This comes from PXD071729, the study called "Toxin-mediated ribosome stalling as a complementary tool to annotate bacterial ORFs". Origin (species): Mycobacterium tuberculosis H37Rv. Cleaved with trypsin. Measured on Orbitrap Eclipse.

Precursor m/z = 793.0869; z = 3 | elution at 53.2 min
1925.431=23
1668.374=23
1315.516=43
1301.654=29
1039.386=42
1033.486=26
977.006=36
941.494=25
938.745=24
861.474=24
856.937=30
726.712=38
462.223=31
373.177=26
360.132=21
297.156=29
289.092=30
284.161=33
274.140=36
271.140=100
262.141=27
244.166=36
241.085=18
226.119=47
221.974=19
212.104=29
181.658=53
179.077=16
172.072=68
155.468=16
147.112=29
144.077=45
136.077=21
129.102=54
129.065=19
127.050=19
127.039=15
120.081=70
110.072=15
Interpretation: KAPQAGLTNEIQHQQVTTTSPK
Confidence: 60%
Measured neutral mass: 2376.239 Da
Fragment annotation: 129.10: y1-18 | 726.71: y20^3 | 244.17: y2 | 977.01: y18^2 | 147.11: y1 | 941.49: y17^2 | 861.47: y8 | 110.07: Imm-H